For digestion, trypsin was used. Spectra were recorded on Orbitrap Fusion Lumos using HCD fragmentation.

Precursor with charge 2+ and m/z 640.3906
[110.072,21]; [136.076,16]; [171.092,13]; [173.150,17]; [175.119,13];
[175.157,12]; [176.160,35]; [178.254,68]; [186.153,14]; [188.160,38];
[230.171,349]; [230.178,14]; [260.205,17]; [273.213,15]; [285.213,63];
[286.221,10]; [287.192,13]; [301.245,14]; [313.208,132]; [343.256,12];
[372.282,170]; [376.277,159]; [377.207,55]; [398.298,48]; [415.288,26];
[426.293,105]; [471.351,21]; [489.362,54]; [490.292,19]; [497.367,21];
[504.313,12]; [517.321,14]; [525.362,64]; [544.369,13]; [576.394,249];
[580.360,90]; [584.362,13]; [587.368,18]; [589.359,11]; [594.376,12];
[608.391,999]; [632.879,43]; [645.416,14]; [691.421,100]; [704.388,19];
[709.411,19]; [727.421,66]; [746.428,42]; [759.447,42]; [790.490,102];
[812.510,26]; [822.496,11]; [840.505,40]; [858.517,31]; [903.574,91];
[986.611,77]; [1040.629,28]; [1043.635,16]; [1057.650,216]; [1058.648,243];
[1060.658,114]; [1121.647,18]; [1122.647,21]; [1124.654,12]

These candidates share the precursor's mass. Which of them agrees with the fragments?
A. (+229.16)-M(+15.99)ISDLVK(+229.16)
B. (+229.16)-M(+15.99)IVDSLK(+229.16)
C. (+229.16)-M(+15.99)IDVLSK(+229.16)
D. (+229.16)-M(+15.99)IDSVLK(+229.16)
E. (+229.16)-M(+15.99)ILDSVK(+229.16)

(+229.16)-M(+15.99)IVDSLK(+229.16), choice B. Counting the matched b and y ions gives 5 for A, 10 for B, 7 for C, 6 for D and 5 for E.

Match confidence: 99%
Annotation: 230.171 cleaved tag | 376.277 y(1) | 377.207 b(1) | 426.293 b(2)-CH4SO | 471.351 y(2)-H2O | 489.362 y(2) | 490.292 b(2) | 525.362 b(3)-CH4SO | 576.394 y(3) | 589.359 b(3) | 608.391 precursor-CH4SO++ | 691.421 y(4) | 704.388 b(4) | 727.421 b(5)-CH4SO | 790.490 y(5) | 840.505 b(6)-CH4SO | 903.574 y(6)